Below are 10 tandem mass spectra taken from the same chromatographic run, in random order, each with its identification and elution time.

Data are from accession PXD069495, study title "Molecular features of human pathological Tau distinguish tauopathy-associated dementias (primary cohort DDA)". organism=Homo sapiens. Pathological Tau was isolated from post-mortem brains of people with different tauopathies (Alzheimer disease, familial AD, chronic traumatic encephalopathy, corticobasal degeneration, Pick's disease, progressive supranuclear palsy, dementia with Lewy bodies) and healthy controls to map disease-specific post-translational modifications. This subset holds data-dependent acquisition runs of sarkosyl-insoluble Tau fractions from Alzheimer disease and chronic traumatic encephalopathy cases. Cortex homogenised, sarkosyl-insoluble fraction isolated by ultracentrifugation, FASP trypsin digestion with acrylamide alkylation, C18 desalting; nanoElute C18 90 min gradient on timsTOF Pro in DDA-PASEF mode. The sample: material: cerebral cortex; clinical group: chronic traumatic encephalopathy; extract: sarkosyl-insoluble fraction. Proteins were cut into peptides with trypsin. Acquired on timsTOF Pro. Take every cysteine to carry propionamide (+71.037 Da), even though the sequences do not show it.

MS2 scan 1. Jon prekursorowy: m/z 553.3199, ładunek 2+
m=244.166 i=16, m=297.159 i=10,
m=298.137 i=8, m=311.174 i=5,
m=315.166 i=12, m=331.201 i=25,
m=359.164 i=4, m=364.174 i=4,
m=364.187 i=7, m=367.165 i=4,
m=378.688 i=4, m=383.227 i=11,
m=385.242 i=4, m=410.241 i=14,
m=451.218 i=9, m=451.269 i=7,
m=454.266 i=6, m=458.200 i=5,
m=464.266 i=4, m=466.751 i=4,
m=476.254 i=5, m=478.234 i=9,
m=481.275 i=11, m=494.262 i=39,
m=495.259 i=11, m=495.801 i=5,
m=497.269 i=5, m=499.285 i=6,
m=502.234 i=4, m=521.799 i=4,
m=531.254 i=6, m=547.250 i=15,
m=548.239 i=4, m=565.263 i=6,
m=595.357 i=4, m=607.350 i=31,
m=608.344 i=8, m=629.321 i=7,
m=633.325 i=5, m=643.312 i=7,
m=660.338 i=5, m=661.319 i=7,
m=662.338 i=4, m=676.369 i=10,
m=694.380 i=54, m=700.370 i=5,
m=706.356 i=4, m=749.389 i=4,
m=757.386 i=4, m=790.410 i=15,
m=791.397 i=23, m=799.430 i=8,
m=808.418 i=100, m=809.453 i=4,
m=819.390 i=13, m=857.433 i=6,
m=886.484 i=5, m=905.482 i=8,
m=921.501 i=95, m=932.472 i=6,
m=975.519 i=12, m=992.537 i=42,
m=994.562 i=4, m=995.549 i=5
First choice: LALNSLYSPK - 0.99
Assignments: 244.166 y2, 331.201 y3, 494.262 y4, 607.350 y5, 694.380 y6, 808.418 y7, 921.501 y8, 992.537 y9, 499.285 b5, 476.254 y4-H2O, 676.369 y6-H2O, 790.410 y7-H2O, 791.397 y7-NH3, 975.519 y9-NH3, 481.275 b5-H2O, 315.166 int LNS, 364.187 int SLY, 451.218 int SLYS
Elution time: 53.3 minutes

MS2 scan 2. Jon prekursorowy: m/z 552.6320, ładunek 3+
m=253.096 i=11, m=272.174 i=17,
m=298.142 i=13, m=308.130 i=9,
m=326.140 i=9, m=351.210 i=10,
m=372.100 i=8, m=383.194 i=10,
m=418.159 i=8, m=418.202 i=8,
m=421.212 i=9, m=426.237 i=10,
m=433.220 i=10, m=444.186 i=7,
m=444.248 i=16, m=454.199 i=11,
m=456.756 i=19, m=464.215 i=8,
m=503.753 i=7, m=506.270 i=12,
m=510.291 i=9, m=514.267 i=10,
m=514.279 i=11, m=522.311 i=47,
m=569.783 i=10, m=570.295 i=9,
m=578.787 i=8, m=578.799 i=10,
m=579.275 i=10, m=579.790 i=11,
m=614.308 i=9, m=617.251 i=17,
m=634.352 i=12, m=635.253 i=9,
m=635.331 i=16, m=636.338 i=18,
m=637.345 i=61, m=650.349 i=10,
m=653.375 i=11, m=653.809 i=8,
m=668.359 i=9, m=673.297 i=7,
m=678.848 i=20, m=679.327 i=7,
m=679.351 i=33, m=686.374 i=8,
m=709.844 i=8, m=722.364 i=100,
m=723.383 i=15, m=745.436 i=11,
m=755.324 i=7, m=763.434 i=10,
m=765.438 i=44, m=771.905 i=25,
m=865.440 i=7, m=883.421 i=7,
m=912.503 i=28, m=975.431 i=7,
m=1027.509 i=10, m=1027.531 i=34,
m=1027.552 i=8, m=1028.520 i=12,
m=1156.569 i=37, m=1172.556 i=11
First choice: LVSSIEDFKDHIPR - 0.99
Assignments: 272.174 y2, 522.311 y4, 637.345 y5, 765.438 y6, 912.503 y7, 456.756 y7 2+, 1027.531 y8, 514.267 y8 2+, 1156.569 y9, 578.787 y9 2+, 635.331 y10 2+, 678.848 y11 2+, 722.364 y12 2+, 771.905 y13 2+, 569.783 y9-H2O 2+
Elution time: 54.7 minutes

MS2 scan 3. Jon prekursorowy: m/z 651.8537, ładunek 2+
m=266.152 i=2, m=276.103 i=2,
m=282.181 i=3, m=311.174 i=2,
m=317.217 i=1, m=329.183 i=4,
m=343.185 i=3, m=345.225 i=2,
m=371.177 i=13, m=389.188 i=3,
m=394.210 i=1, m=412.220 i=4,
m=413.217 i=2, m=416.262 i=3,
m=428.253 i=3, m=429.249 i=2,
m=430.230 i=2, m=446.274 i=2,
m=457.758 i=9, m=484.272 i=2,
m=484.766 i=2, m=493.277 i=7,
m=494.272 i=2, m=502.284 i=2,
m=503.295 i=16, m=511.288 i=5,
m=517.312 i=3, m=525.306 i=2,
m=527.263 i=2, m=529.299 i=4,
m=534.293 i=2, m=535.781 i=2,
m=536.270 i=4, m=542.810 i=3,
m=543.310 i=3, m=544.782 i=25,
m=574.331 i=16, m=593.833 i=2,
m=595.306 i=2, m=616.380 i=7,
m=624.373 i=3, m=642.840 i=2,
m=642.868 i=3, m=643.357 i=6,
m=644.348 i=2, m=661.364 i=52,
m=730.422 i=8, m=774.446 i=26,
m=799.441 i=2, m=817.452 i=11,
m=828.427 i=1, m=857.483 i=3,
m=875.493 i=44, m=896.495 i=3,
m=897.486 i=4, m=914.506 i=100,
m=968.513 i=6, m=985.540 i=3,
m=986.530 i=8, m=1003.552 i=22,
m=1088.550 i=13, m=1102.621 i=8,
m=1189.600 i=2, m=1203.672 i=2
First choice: LTCPSNLGTGLR - 0.99
Assignments: 345.225 y3, 446.274 y4, 503.295 y5, 616.380 y6, 730.422 y7, 817.452 y8, 914.506 y9, 457.758 y9 2+, 1088.550 y10, 544.782 y10 2+, 1189.600 y11, 595.306 y11 2+, 389.188 b3, 429.249 y4-NH3, 799.441 y8-H2O, 896.495 y9-H2O, 897.486 y9-NH3, 535.781 y10-H2O 2+, 536.270 y10-NH3 2+, 371.177 b3-H2O, 642.840 precursor-H2O 2+, 276.103 int TC, 329.183 int LGTG, 412.220 int PSNL
Elution time: 43.7 minutes

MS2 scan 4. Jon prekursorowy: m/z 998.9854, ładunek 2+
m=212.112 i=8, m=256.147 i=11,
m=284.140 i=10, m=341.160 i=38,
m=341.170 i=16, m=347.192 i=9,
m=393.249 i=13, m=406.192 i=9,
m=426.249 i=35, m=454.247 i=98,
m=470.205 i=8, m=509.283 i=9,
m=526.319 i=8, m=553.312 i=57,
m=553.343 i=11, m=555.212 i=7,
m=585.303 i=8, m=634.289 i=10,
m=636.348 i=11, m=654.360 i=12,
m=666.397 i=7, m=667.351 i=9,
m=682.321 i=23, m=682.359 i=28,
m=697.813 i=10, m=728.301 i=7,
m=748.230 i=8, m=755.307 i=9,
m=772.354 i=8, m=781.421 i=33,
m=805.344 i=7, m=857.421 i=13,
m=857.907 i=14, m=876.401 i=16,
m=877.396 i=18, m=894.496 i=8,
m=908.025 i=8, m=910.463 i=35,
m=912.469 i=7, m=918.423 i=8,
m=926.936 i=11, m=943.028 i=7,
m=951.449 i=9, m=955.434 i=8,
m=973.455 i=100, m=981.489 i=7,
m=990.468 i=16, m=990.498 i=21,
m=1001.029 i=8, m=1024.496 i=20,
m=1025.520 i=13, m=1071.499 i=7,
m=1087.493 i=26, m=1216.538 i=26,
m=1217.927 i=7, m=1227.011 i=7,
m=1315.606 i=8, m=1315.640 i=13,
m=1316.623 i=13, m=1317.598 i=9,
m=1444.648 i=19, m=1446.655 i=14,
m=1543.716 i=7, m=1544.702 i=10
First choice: PWGIVEVENPGHCDFVK - 0.99
Assignments: 393.249 y3, 682.321 y5, 876.401 y7, 973.455 y8, 1087.493 y9, 1216.538 y10, 1315.606 y11, 1444.648 y12, 1543.716 y13, 857.421 y15 2+, 284.140 b2, 341.160 b3, 454.247 b4, 553.312 b5, 682.359 b6, 781.421 b7, 910.463 b8, 1315.640 b12, 955.434 y8-H2O, 426.249 a4, 654.360 a6, 990.468 precursor-NH3 2+
Elution time: 80.2 minutes

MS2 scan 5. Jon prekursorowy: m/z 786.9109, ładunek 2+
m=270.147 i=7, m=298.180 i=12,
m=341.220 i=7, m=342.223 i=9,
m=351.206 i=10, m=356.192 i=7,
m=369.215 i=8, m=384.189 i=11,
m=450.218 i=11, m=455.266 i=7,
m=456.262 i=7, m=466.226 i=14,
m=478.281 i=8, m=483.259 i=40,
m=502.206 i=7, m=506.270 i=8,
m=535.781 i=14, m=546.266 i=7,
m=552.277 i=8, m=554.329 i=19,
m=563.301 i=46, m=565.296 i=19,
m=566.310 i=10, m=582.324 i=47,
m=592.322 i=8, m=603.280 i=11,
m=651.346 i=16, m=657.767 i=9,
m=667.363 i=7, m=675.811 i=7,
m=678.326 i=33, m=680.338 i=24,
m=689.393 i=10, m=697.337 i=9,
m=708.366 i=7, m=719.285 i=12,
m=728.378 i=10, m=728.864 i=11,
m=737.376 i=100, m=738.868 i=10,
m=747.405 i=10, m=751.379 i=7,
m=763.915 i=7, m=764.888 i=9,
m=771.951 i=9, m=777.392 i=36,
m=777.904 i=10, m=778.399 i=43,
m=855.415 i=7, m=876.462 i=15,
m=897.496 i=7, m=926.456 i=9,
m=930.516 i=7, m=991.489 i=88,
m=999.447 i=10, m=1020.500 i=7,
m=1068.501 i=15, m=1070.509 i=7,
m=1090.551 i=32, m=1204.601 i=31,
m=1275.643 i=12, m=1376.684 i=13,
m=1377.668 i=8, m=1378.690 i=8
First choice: VPTANVS(fo)VVDLTCR - 0.90
Assignments: 450.218 y3, 563.301 y4, 678.326 y5, 777.392 y6, 876.462 y7, 991.489 y8, 1090.551 y9, 1204.601 y10, 1275.643 y11, 1376.684 y12, 737.376 y13 2+, 298.180 b3, 369.215 b4, 483.259 b5, 582.324 b6, 546.266 y4-NH3, 728.378 y13-H2O 2+, 728.864 y13-NH3 2+, 351.206 b4-H2O, 466.226 b5-NH3, 565.296 b6-NH3, 680.338 b7-NH3, 341.220 a4, 554.329 a6, 777.904 precursor-H2O 2+, 778.399 precursor-NH3 2+, 270.147 int PTA, 384.189 int PTAN
Elution time: 60.5 minutes

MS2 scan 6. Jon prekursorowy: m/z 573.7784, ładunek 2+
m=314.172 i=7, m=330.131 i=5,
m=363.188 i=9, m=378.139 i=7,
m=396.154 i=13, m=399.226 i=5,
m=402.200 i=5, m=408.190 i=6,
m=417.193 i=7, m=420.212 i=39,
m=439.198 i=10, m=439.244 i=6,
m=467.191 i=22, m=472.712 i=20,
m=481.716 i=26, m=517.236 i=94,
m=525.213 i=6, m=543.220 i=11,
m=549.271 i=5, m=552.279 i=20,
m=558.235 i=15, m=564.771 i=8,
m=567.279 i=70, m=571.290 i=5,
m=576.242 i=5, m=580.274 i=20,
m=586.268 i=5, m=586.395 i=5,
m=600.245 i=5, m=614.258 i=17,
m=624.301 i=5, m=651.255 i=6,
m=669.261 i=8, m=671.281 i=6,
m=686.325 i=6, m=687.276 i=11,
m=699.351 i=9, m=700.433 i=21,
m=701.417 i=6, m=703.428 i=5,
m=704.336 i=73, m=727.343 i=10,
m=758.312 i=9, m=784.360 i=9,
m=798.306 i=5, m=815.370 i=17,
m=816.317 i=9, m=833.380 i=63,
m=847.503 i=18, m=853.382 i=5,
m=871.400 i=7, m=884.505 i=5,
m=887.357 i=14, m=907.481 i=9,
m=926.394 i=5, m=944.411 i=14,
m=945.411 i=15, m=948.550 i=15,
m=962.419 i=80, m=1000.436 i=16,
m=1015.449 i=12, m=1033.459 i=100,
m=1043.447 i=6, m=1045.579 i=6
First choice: IAEEHFGSEK - 0.99
Assignments: 363.188 y3, 420.212 y4, 567.279 y5, 704.336 y6, 833.380 y7, 417.193 y7 2+, 962.419 y8, 481.716 y8 2+, 1033.459 y9, 517.236 y9 2+, 314.172 b3, 580.274 b5, 727.343 b6, 784.360 b7, 871.400 b8, 1000.436 b9, 402.200 y4-H2O, 549.271 y5-H2O, 686.325 y6-H2O, 815.370 y7-H2O, 408.190 y7-H2O 2+, 944.411 y8-H2O, 945.411 y8-NH3, 472.712 y8-H2O 2+, 1015.449 y9-H2O, 853.382 b8-H2O, 552.279 a5, 699.351 a6, 564.771 precursor-H2O 2+, 330.131 int AEE, 378.139 int EEH-H2O, 396.154 int EEH, 467.191 int AEEH, 543.220 int EEHF
Elution time: 40.5 minutes

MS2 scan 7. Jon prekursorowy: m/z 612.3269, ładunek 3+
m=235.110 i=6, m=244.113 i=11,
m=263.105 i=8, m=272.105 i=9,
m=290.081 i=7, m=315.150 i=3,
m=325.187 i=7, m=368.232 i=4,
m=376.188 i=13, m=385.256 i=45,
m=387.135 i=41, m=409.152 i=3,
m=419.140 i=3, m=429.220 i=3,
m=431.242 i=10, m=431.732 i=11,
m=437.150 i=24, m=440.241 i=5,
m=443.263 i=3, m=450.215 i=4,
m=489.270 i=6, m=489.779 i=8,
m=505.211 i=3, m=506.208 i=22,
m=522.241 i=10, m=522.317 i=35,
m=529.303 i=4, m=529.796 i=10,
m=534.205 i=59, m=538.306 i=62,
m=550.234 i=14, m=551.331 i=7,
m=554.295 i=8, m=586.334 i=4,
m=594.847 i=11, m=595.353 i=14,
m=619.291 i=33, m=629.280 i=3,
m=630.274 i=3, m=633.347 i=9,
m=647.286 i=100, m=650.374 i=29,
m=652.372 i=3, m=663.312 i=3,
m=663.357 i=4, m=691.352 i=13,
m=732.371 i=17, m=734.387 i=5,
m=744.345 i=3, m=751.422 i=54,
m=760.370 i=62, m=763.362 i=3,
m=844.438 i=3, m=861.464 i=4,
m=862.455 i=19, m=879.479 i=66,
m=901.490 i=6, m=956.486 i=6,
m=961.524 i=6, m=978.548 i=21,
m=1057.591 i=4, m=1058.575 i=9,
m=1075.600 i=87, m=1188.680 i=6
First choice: PCDFLIPVQTQHPIR - 0.99
Assignments: 385.256 y3, 522.317 y4, 650.374 y5, 751.422 y6, 879.479 y7, 440.241 y7 2+, 978.548 y8, 489.779 y8 2+, 1075.600 y9, 538.306 y9 2+, 1188.680 y10, 594.847 y10 2+, 272.105 b2, 387.135 b3, 534.205 b4, 647.286 b5, 760.370 b6, 956.486 b8, 368.232 y3-NH3, 633.347 y5-NH3, 734.387 y6-NH3, 861.464 y7-H2O, 862.455 y7-NH3, 431.242 y7-H2O 2+, 431.732 y7-NH3 2+, 961.524 y8-NH3, 1057.591 y9-H2O, 1058.575 y9-NH3, 529.303 y9-H2O 2+, 529.796 y9-NH3 2+, 586.334 y10-NH3 2+, 629.280 b5-H2O, 244.113 a2, 506.208 a4, 619.291 a5, 732.371 a6, 235.110 int DF-CO, 263.105 int DF, 290.081 int CD, 325.187 int PVQ, 376.188 int DFL, 437.150 int CDF, 489.270 int DFLI, 550.234 int CDFL, 554.295 int PVQTQ, 691.352 int PVQTQH, 595.353 y10 2+ isotope
Elution time: 77.3 minutes

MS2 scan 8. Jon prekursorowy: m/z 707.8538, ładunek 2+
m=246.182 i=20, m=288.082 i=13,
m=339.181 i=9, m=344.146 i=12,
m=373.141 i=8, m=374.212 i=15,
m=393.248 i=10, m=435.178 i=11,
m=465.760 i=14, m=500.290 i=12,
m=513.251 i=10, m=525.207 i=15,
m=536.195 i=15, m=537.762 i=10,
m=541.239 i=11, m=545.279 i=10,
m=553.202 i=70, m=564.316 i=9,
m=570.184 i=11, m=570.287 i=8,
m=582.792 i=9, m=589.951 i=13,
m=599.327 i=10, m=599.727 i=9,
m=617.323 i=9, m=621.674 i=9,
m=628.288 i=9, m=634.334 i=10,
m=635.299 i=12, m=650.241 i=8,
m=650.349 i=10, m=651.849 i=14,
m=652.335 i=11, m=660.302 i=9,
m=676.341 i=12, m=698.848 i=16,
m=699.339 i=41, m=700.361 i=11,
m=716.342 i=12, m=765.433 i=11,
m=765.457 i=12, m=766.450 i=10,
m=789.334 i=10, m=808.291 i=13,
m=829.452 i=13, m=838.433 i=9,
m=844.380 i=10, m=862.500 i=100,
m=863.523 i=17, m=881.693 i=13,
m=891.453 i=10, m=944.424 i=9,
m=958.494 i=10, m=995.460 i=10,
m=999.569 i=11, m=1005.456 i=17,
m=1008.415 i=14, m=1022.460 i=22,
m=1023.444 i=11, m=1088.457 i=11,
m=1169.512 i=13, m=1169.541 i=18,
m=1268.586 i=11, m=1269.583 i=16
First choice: N(deam)GDQHPSATLFVK - 0.98
Assignments: 246.182 y2, 393.248 y3, 765.457 y7, 862.500 y8, 999.569 y9, 500.290 y9 2+, 564.316 y10 2+, 650.349 y12 2+, 288.082 b3, 553.202 b5, 650.241 b6, 1022.460 b10, 1169.512 b11, 1268.586 b12, 525.207 a5, 698.848 precursor-H2O 2+, 699.339 precursor-NH3 2+, 1269.583 b12 isotope
Elution time: 41.2 minutes

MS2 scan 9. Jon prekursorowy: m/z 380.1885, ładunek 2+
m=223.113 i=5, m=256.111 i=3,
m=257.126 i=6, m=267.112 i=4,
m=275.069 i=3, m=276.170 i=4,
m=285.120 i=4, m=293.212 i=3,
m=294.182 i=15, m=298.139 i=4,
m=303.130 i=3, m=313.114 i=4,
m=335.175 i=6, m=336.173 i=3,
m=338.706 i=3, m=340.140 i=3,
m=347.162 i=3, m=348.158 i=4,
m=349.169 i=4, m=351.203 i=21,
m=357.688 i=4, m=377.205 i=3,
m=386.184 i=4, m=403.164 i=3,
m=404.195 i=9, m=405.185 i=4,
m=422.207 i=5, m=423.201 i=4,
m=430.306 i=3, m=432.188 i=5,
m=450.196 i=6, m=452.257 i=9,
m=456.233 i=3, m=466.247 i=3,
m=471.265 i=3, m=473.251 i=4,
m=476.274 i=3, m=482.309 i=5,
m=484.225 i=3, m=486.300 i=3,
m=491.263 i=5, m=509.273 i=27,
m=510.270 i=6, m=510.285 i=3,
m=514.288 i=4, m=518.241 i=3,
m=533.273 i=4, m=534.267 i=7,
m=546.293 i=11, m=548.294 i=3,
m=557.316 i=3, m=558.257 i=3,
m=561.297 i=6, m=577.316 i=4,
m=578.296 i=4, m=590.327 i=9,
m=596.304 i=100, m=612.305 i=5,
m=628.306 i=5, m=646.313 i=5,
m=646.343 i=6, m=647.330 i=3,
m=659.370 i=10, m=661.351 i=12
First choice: YSGTGFK - 0.98
Assignments: 294.182 y2, 351.203 y3, 509.273 y5, 596.304 y6, 276.170 y2-H2O, 491.263 y5-H2O, 578.296 y6-H2O, 303.130 int SGTG
Elution time: 5.5 minutes

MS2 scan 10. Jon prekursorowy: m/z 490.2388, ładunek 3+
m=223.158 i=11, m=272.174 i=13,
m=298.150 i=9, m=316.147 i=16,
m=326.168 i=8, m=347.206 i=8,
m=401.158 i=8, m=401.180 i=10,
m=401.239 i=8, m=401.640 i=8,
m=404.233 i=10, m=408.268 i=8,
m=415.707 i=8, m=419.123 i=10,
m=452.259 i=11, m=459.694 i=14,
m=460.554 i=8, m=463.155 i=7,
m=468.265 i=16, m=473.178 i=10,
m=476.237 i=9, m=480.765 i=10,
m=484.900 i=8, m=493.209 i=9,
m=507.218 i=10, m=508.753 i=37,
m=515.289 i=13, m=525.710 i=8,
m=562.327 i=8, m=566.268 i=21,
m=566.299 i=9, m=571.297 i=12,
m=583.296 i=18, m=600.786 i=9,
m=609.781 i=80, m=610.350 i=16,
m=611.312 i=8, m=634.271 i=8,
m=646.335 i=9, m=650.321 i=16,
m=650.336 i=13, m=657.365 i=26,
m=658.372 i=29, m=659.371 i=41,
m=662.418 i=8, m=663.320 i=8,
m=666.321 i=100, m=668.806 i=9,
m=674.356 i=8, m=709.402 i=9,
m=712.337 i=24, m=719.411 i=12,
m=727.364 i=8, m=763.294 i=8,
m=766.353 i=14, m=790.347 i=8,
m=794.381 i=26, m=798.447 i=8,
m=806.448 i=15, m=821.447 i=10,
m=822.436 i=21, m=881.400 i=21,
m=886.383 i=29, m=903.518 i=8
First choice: HISDICEN(deam)GRPR - 0.90
Assignments: 272.174 y2, 508.753 y8 2+, 566.268 y9 2+, 609.781 y10 2+, 666.321 y11 2+, 566.299 b5, 468.265 y4-NH3, 583.296 y5-NH3, 712.337 y6-NH3, 886.383 y7-NH3, 600.786 y10-H2O 2+, 223.158 a2, 419.123 int CEN(deam)
Elution time: 16.8 minutes